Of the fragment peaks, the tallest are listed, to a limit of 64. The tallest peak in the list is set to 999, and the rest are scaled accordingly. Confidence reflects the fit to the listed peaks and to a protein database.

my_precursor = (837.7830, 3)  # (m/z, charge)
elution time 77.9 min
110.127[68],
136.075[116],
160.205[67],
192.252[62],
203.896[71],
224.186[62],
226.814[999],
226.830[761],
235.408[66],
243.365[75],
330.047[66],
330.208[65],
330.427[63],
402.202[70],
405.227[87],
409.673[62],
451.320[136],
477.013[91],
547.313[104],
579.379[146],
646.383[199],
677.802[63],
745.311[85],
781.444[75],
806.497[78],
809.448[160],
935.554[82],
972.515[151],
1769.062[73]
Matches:
1) [TMTpro]-GGQVYYLYNDVENIQK[TMTpro] (prob. 0.99)
Chemical formula: C102[13C]14H177N23[15N]4O34 | Calculated monoisotopic mass: 2510.3302 Da | Precursor error: -1.2 ppm | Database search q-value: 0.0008 | Precursor neutral mass: 2510.327 Da | Order not shown by the fragments: G1-Q3, L7-V11, N13-I14
Fragment assignments:
646.383 b4
809.448 b5
972.515 b6
579.379 y2
451.320 y1
136.075 imm Y
547.313 b3
935.554 y5
806.497 y4

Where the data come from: For digestion, trypsin was used. MS/MS acquired on Orbitrap Fusion Lumos.